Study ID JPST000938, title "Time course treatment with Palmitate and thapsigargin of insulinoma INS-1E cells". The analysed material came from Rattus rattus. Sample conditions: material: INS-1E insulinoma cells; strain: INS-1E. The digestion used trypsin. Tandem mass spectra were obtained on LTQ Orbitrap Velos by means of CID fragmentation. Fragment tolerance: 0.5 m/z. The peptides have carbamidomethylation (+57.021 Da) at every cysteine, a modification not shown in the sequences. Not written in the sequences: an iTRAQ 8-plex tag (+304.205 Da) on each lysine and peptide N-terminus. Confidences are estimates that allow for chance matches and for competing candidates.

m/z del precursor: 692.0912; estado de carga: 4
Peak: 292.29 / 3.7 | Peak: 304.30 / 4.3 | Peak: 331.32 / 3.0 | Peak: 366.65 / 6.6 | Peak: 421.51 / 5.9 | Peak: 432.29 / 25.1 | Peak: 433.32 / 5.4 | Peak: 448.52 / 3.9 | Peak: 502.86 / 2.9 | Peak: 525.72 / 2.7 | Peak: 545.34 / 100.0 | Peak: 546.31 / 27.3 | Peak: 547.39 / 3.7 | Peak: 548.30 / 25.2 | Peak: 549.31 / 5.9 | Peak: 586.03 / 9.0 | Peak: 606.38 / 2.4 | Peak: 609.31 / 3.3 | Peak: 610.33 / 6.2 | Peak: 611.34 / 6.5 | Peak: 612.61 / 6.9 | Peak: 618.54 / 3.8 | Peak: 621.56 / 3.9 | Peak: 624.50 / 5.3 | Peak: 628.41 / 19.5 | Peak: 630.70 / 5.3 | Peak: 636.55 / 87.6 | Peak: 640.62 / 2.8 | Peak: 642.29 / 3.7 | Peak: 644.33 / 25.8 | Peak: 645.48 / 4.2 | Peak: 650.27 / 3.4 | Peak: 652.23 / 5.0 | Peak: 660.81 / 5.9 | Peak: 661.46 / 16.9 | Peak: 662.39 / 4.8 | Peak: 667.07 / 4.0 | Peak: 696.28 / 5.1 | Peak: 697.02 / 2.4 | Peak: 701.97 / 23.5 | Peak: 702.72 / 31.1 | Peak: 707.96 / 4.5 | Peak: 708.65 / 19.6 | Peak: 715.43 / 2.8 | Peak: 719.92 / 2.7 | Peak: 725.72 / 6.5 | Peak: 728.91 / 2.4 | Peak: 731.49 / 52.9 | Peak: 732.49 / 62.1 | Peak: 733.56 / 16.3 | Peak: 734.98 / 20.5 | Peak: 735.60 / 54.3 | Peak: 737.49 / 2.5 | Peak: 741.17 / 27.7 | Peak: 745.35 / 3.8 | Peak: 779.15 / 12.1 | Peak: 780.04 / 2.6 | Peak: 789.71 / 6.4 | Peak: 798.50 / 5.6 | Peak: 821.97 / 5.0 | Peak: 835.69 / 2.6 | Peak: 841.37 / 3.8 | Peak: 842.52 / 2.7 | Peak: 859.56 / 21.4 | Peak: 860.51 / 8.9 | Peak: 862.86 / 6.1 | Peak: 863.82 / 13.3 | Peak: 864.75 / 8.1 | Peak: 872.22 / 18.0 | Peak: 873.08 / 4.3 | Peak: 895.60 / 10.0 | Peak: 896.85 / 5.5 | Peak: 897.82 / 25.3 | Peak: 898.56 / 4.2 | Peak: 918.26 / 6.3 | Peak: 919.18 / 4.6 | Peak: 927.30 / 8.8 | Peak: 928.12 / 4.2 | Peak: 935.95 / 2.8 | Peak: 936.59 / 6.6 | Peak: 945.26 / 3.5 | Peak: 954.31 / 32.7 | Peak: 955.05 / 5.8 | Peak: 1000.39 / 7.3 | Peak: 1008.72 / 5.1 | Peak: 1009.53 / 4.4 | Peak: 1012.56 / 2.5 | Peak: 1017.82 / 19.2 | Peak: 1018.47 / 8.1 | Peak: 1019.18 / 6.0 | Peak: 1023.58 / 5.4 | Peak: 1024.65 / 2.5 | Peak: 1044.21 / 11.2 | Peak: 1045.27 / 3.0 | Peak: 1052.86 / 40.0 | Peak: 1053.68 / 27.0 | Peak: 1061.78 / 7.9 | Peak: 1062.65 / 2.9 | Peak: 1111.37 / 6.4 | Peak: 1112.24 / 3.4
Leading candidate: NELAYQM[+15.9949]EQDHNLQSVLQER
P(correct): 0.99
Alternative assignments: none
Chemical formula: C109[13C]7H185N34[15N]O41S
Precursor mass error: -1.3 ppm
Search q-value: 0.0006
From protein: ATP-dependent RNA helicase A (Dhx9, A0A8I6ABZ7)
Position in protein: 369-388
Observed mass: 2764.336 Da
Residues the ladder does not order: N1-E2, E8-N12, E19-R20
Marked peaks: 304.30: y2 | 432.29: y3 | 545.34: y4 | 644.33: y5 | 731.49: y6 | 859.56: y7 | 872.22: y14++ | 935.95: y15++ | 702.72: y17+++ | 548.30: b2 | 661.46: b3 | 732.49: b4 | 895.60: b5 | 1023.58: b6 | 586.03: b7++ | 897.82: b12++ | 954.31: b13++ | 1018.47: b14++ | 1044.21: y17-H2O++ | 715.43: b4-NH3 | 1052.86: y17++ or b15-H2O++ | 433.32: y3 M+1 | 546.31: y4 M+1 | 549.31: b2 M+1 | 645.48: y5 M+1 | 662.39: b3 M+1 | 733.56: b4 M+1 | 860.51: y7 M+1 | 1024.65: b6 M+1